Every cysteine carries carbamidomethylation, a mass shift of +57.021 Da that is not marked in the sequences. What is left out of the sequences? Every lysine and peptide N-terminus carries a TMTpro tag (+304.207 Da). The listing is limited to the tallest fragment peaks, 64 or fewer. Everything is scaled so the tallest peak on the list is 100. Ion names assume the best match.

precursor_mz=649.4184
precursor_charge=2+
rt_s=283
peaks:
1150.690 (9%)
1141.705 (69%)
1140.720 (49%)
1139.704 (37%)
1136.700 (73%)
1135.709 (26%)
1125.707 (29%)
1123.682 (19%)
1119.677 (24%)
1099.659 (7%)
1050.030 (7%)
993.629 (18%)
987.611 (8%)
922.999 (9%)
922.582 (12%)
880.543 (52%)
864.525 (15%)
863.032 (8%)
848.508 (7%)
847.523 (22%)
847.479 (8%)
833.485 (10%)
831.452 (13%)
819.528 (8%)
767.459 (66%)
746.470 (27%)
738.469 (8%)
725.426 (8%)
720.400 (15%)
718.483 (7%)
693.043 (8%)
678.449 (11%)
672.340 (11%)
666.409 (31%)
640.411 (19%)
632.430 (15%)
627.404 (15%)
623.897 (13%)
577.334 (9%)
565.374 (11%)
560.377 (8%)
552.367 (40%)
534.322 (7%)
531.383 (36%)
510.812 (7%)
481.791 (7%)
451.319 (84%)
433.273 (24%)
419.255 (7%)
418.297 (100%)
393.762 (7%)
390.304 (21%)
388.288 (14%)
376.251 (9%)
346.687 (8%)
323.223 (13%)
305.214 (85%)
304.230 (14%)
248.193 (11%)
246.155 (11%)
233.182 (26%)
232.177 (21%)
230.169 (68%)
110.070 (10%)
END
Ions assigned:
y1 +K	451.319
y5	767.459
y6 +L	880.543
b1 +I	418.297
b2 +L	531.383
b6	847.523
a1	390.304
a6	819.528
prec-H2O^2	640.411
cleaved tag	305.214
Match: ILSTAGK, probability 45% or LLASSAK, probability 10% or none of these, probability 45%
The evidence is split between these peptides.

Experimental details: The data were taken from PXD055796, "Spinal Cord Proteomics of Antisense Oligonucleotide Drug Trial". This one is from Homo sapiens. Recorded for this sample: run type: fraction series; material: spinal cord tissue; extract: high-pH reversed-phase peptide fraction; fraction: 28. Peptides were generated by digestion with trypsin. Acquired on Orbitrap Astral with HCD.